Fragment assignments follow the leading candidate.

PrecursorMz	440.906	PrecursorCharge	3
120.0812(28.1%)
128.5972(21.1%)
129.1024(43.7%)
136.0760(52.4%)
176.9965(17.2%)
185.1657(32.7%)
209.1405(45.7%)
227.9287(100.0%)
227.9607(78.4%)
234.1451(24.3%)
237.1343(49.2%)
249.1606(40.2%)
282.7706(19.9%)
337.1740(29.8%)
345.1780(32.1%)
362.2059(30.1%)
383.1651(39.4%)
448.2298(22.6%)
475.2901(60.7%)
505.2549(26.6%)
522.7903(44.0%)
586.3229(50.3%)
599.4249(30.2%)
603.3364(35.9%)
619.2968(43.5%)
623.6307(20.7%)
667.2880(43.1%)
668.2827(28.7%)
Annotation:
m/z 234.15: y2 +SK
m/z 362.21: y3 +Q
m/z 475.29: y4 +I
m/z 603.34: y5 +Q
m/z 237.13: b2 +HV
m/z 448.23: b5 +PGG
m/z 505.25: b6 +G
m/z 619.30: b7 +N
m/z 129.10: y1-H2O
m/z 345.18: y3-NH3
m/z 586.32: y5-NH3
m/z 209.14: a2
m/z 383.17: int(PGGGN)
Proposed peptide: HVPGGGNVQIQSK
ID confidence: secure
Modifications: none
Chemical formula: C56H93N19O18
Share of listed intensity explained: 46%
Bonds covered: 8 of 12
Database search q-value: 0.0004

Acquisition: Species in the dataset: Mus musculus and Heterocephalus glaber. enzyme=trypsin. Spectra from Orbitrap Exploris 480, fragmentation method HCD.